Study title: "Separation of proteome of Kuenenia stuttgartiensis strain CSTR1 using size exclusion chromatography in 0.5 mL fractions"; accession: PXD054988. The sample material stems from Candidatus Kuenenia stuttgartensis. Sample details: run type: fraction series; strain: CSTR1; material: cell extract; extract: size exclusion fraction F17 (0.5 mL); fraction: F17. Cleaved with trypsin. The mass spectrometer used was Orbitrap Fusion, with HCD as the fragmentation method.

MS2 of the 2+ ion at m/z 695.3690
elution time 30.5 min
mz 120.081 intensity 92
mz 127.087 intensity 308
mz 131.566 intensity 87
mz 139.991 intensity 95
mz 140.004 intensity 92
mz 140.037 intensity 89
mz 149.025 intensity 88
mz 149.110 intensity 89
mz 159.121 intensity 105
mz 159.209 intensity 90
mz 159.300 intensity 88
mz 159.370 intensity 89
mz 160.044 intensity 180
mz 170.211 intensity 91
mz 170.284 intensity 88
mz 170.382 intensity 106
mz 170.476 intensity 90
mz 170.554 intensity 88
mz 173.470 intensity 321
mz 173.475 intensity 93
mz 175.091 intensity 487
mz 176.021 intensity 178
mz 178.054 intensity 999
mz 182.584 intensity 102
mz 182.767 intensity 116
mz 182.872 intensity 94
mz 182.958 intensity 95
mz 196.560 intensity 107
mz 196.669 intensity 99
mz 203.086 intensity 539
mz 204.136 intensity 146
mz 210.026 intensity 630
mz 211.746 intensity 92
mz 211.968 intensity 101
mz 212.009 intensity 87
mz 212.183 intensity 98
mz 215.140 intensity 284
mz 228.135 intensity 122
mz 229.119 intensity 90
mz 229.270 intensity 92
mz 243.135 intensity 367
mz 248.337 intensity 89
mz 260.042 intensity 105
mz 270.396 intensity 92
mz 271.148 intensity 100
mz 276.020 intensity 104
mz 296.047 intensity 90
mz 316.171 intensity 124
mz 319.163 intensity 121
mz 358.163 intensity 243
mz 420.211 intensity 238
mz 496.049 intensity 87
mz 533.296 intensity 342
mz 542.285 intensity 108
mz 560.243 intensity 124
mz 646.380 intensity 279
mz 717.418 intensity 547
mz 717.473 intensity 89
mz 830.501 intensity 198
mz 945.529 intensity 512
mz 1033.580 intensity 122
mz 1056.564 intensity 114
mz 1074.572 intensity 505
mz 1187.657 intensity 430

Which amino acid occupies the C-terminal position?
Residue: lysine (K).

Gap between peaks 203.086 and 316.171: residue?
The observed gap, 113.085, agrees with the residue mass of leucine or isoleucine (L/I), 113.084.

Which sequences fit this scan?
AMLEDIAILTN[Deamidated]GK
Assignment confidence: 0.99

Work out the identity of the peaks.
{"a2": 175.091, "b2": 203.086, "y2": 204.136, "b3": 316.171, "y3": 319.163, "internal LED": 358.163, "y4": 420.211, "y5": 533.296, "b5": 560.243, "y6": 646.380, "y7": 717.418, "y8": 830.501, "y9": 945.529, "y10-H2O": 1056.564, "y10": 1074.572, "y11": 1187.657}

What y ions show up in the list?
y2, y3, y4, y5, y6, y7, y8, y9, y10 and y11.

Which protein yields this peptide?
Chaperonin GroEL (groEL, Q1PY41, Kuenenia stuttgartiensis), residues 287 to 299.